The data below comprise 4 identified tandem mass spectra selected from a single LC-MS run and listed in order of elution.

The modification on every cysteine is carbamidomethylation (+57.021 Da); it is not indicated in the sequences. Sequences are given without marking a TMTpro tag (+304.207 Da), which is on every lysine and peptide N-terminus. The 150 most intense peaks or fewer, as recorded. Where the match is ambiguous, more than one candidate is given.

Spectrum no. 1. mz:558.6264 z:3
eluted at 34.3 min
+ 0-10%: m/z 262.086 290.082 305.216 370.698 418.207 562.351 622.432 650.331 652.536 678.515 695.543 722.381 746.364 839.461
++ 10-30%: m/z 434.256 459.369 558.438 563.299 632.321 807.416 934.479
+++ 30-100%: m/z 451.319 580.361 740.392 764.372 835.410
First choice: EESNAVCEK, very high
Bonds covered: 8 of 8
Order not fixed by the main ion series: none
Ions assigned: [(835.410, "b5"), (740.392, "y3"), (764.372, "b4"), (451.319, "y1"), (580.361, "y2"), (934.479, "b6"), (563.299, "b2"), (807.416, "a5"), (632.321, "b3-H2O"), (434.256, "b1"), (650.331, "b3"), (839.461, "y4"), (262.086, "internal-CE-CO"), (562.351, "y2-H2O"), (305.216, "cleaved tag"), (290.082, "internal-CE"), (722.381, "y3-H2O"), (370.698, "y3^2"), (746.364, "b4-H2O")]

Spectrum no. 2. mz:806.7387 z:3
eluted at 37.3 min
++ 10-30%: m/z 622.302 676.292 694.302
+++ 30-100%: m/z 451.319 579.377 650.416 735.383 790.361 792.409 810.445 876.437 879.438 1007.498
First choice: DDSLGSQQTNEQCAQK at M+1, high
Bonds covered: 9 of 15
Order not fixed by the main ion series: D1-S3, Q8-Q12
Ions assigned: [(451.319, "y1"), (579.377, "y2"), (650.416, "y3"), (810.445, "y4"), (1007.498, "b7"), (792.409, "b5"), (879.438, "b6"), (735.383, "b4"), (622.302, "b3")]

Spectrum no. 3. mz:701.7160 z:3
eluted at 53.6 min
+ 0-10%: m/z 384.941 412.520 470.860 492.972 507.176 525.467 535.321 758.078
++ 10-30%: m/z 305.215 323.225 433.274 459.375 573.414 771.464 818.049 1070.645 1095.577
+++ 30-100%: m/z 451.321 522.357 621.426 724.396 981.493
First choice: QYQEQLEEEVAK at M+1, very high
Bonds covered: 6 of 11
Order not fixed by the main ion series: Y2-Q3, E4-Q5, L6-E9
Ions assigned: [(522.357, "y2"), (451.321, "y1"), (981.493, "b5"), (724.396, "b3"), (621.426, "y3"), (305.215, "cleaved tag"), (433.274, "b1")]

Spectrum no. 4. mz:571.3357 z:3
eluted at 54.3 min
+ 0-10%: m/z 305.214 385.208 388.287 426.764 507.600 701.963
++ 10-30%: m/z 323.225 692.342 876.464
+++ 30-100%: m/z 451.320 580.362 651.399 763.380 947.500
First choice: EEEAIALAEK at M+1, high
Bonds covered: 7 of 9
Order not fixed by the main ion series: E1-E3
Ions assigned: [(763.380, "b4"), (947.500, "b6"), (651.399, "y3"), (580.362, "y2"), (451.320, "y1"), (692.342, "b3"), (876.464, "b5"), (305.214, "cleaved tag"), (385.208, "internal-EAIA")]

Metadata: Organism of origin: Homo sapiens. Urea lysis, reduction/alkylation, Lys-C digestion, TMTpro 16-plex labelling, pooling, high-pH reversed-phase fractionation into 24 concatenated fractions; nanoLC C18 120-min gradient, Q Exactive HF-X, top-20 DDA. Sample conditions: run type: fraction series; extract: whole proteome (no phospho-enrichment); tmt channels: vehicle (DMSO) or ALK inhibitor (AL1), monoculture or coculture with fibroblasts, 4 replicates each; fraction: 05.